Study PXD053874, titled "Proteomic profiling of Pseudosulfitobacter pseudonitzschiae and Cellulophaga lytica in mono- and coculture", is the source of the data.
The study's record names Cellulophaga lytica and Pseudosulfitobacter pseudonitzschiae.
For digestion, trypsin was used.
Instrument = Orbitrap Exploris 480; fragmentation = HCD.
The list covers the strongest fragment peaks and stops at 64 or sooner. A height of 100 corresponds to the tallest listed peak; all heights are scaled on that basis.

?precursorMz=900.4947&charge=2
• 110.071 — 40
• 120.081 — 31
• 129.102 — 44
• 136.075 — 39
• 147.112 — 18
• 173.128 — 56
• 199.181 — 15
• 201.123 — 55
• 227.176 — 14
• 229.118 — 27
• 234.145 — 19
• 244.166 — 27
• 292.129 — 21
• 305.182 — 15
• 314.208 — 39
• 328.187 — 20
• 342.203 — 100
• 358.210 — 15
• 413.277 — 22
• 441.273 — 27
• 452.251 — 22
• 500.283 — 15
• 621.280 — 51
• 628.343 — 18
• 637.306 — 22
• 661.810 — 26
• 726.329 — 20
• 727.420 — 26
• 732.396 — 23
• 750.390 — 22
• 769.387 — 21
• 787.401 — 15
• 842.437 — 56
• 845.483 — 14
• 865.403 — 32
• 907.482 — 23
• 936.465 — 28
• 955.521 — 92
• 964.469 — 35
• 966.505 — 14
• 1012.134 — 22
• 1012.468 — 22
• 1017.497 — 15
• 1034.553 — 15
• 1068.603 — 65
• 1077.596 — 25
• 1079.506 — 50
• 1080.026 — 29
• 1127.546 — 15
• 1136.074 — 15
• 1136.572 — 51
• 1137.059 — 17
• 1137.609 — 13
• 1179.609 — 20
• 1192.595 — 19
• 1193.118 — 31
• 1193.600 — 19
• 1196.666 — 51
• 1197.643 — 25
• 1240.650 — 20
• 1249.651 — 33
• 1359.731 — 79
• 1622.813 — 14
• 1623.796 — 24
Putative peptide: LDLVYQILDVQAANPK
Certainty: 90%
Mods: none
Calculated monoisotopic mass: 1798.9829 Da
Error: -4.5 ppm
Explained intensity: 48%
Cleavages seen: 13 of 15
Source protein: Transcription termination factor Rho (rho, F0RGE0)
Residues the ladder does not order: L1-D2
Annotated peaks: [(129.10, "y1-H2O"), (136.08, "immonium Y"), (147.11, "y1"), (199.18, "internal IL-CO"), (201.12, "a2"), (227.18, "internal IL"), (229.12, "b2"), (244.17, "y2"), (292.13, "internal YQ"), (314.21, "a3"), (328.19, "internal DLV"), (342.20, "b3"), (358.21, "y3"), (413.28, "a4"), (441.27, "b4"), (500.28, "y5"), (628.34, "y6"), (727.42, "y7"), (732.40, "b6"), (842.44, "y8"), (845.48, "b7"), (955.52, "y9"), (1068.60, "y10"), (1196.67, "y11"), (1359.73, "y12")]
Likely interfering peptide: GREMFPFVDKDELYFSSDGHYGLGGLDIFASK, 4+, precursor 900.18. Ions: y2 234.15, y3 305.18, y4 452.25, b5 621.28, b7 865.40, b8 964.47, y11 1077.60, b9 1079.51